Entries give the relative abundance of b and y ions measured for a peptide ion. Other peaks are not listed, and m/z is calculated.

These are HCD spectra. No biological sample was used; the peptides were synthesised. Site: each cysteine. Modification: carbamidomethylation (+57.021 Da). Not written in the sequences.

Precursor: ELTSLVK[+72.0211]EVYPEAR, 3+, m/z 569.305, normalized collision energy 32
175.119 198 y1
188.103 22 y3^2+
236.629 299 y4^2+
243.134 162 b2
246.156 375 y2
318.161 59 y5^2+
344.182 24 b3
375.199 80 y3
422.245 48 b7^2+
431.214 52 b4
472.251 999 y4
486.766 7 b8^2+
532.275 51 y8^2+
536.300 2 b9^2+
544.298 23 b5
635.315 668 y5
643.366 85 b6
732.391 10 y12^2+
734.383 320 y6
766.398 21 b13^2+
843.482 2 b7
863.426 284 y7
972.525 59 b8
1063.542 80 y8
1071.593 3 b9
1234.656 4 b10

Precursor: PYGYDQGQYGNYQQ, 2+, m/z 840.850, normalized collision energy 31
147.076 999 y1
261.123 207 b2
275.135 350 y2
318.145 305 b3
438.198 151 y3
481.208 181 b4
552.241 43 y4
596.235 358 b5
724.294 212 b6
772.326 36 y6
781.315 138 b7
909.374 350 b8
1072.437 152 b9
1129.458 83 b10
1243.501 211 b11
1406.565 108 b12

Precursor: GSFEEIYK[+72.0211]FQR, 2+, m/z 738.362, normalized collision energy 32
145.061 41 b2
175.119 537 y1
292.129 73 b3
303.178 115 y2
407.216 94 y5^2+
421.172 95 b4
450.246 302 y3
550.214 116 b5
587.277 6 b9^2+
650.362 392 y4
663.298 66 b6
813.425 999 y5
826.362 9 b7
926.509 475 y6
1026.478 26 b8
1055.552 573 y7
1184.595 232 y8
1331.663 51 y9

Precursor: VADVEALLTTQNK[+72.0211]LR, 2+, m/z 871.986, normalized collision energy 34
171.113 87 b2
175.119 999 y1
286.140 333 b3
385.208 259 b4
514.251 309 b5
523.304 54 y8^2+
585.288 174 b6
811.456 117 b8

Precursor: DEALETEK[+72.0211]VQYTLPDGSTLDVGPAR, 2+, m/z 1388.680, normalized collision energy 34
175.119 148 y1
245.077 182 b2
316.114 351 b3
343.209 74 y3
400.230 279 y4
429.198 106 b4
499.299 713 y5
558.241 85 b5
614.326 100 y6
972.511 622 y10
988.447 75 b8
1087.515 79 b9
1087.538 79 y11
1184.591 999 y12
1297.675 161 y13
1398.722 206 y14
1561.786 150 y15
1689.822 120 b14
1689.844 120 y16
1788.913 52 y17

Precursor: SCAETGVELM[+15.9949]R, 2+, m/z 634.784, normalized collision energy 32
175.119 999 y1
435.238 385 y3
564.281 217 y4
606.219 82 b6
663.349 179 y5
720.371 540 y6
821.419 776 y7
950.461 480 y8
1021.498 919 y9

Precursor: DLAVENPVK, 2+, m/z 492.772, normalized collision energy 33
147.113 206 y1
229.118 722 b2
246.181 36 y2
300.155 228 b3
343.234 530 y3
399.224 14 b4
457.277 227 y4
586.320 397 y5
685.388 522 y6
756.425 999 y7

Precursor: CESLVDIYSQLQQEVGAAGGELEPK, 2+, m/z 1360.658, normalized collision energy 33
147.113 219 y1
244.166 968 y2
290.081 617 b2
373.208 70 y3
377.113 772 b3
486.292 162 y4
490.197 398 b4
589.265 206 b5
615.335 56 y5
672.356 112 y6
704.292 496 b6
729.378 461 y7
800.415 417 y8
817.376 157 b7
871.452 207 y9
928.473 999 y10
980.439 108 b8
1027.542 351 y11
1156.584 282 y12
1284.643 199 y13
1308.614 69 b11
1412.702 215 y14
1525.786 224 y15
1653.844 96 y16
1740.876 220 y17
1903.940 126 y18

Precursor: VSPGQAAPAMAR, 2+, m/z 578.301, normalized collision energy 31
175.119 595 y1
187.108 131 b2
246.156 68 y2
308.665 8 y6^2+
341.182 38 b4
344.184 8 y7^2+
377.197 30 y3
448.234 13 y4
485.250 983 y10^2+
528.766 221 y11^2+
540.278 41 b6
545.286 999 y5
611.315 8 b7
616.324 679 y6
687.361 788 y7
815.419 256 y8
872.441 500 y9
910.445 27 b10
969.493 335 y10
1056.526 6 y11

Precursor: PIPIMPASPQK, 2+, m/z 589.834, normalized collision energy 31
147.113 743 y1
211.144 999 b2
275.171 21 y2
308.197 70 b3
372.224 257 y3
379.697 32 y7^2+
484.765 309 y9^2+
530.293 49 y5
541.307 10 y10^2+
552.321 16 b5
627.346 888 y6
649.374 4 b6
758.387 474 y7
871.471 67 y8
904.496 21 b9
968.523 717 y9
1032.555 22 b10
1081.607 6 y10

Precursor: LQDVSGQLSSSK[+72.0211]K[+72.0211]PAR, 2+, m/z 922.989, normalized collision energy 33
175.119 221 y1
242.150 360 b2
343.209 612 y3
357.177 691 b3
456.245 101 b4
543.277 52 b5
543.325 198 y4
743.441 90 y5
830.473 200 y6
917.505 293 y7
1004.537 926 y8
1117.621 624 y9
1245.680 199 y10
1302.701 525 y11
1389.733 999 y12
1488.802 124 y13
1603.829 380 y14

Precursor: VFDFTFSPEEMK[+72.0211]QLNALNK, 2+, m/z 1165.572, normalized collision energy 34
147.113 136 y1
247.144 473 b2
261.156 472 y2
362.171 999 b3
374.240 210 y3
445.277 290 y4
509.239 74 b4
559.320 381 y5
610.287 121 b5
672.404 450 y6
743.882 66 y12^2+
800.462 313 y7
1000.579 215 y8
1042.504 84 y17^2+
1131.619 163 y9
1260.662 150 y10
1389.704 71 y11
1486.757 634 y12
1573.789 322 y13
1720.857 155 y14
1821.905 62 y15